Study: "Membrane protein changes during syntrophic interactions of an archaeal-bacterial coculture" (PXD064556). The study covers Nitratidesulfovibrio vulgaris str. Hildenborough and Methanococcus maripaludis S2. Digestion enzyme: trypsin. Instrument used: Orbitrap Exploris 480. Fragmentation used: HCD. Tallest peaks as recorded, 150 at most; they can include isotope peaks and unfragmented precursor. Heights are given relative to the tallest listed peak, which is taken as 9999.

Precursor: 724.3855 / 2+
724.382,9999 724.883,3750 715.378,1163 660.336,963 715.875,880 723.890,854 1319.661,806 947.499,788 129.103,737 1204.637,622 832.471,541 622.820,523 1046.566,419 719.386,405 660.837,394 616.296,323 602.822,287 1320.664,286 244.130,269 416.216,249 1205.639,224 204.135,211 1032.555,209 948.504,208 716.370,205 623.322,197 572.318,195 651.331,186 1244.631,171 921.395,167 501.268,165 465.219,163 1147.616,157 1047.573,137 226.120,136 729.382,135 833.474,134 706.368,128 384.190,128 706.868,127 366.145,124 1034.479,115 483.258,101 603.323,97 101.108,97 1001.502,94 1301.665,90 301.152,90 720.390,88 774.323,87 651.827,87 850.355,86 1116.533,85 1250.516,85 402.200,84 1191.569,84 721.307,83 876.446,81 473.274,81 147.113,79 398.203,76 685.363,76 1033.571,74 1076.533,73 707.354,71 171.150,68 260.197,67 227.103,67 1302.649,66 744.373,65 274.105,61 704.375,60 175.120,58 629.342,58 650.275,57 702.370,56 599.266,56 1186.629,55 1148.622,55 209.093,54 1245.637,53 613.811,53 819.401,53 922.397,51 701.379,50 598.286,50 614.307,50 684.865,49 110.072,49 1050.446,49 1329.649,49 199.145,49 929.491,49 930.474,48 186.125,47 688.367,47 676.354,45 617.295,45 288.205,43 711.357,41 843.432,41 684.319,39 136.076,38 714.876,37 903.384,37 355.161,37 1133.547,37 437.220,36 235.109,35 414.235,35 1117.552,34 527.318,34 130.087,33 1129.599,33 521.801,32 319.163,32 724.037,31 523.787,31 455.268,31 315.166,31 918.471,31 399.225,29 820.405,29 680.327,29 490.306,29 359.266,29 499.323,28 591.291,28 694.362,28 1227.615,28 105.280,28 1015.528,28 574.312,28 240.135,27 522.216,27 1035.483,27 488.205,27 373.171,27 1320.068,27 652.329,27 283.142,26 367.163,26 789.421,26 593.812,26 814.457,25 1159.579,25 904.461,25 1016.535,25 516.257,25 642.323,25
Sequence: KDGTVDIFRPDGK
Match probability: 0.99
PTMs: none; Formula: C63H102N18O21; Intensity explained: 86%; Cleavages seen: 12 of 12; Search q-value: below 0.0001; Source protein: S-adenosylmethionine synthase (metK, Q729A3); Location: 158-170; Organism: Nitratidesulfovibrio vulgaris
Ion assignments: precursor²⁺ 724.382, precursor²⁺ M+1 724.883, precursor-H2O²⁺ 715.378, y12²⁺ 660.336, precursor-H2O²⁺ M+1 715.875, y12 1319.661, y8 947.499, y1-H2O 129.103, y11 1204.637, y7 832.471, b11²⁺ 622.820, y9 1046.566, y6 719.386, y12²⁺ M+1 660.837, b6 616.296, y11²⁺ 602.822, y12 M+1 1320.664, b2 244.130, y4 416.216, y11 M+1 1205.639, y2 204.135, b9 1032.555, y8 M+1 948.504, precursor-H2O²⁺ M+2 716.370, b11²⁺ M+1 623.322, y5 572.318, b12²⁺ 651.331, b11 1244.631, b5 501.268, y10 1147.616, y9 M+1 1047.573, b2-H2O 226.120, b7 729.382, y7 M+1 833.474, b4-H2O 384.190, b5-H2O 483.258, y11²⁺ M+1 603.323, a1 101.108, b12 1301.665, b3 301.152, y6 M+1 720.390, b12²⁺ M+1 651.827, b4 402.200, b8 876.446, a5 473.274, y1 147.113, y4-H2O 398.203, b2-NH3 227.103, y12-NH3 1302.649, DGT internal 274.105, b6-NH3 599.266, y11-H2O 1186.629, y10 M+1 1148.622, b11 M+1 1245.637, b11-H2O²⁺ 613.811, y6-H2O 701.379, b6-H2O 598.286, y8-H2O 929.491, y8-NH3 930.474, y2-H2O 186.125, b6 M+1 617.295, y1-NH3 130.087, b10 1129.599, y3 319.163, y9²⁺ 523.787, b11-NH3 1227.615, b9-NH3 1015.528, y10²⁺ 574.312, DGTV internal 373.171, b12²⁺ M+2 652.329, b3-H2O 283.142, y11-H2O²⁺ 593.812, y7-H2O 814.457, b9-NH3 M+1 1016.535, FRPD internal 516.257, b12-H2O²⁺ 642.323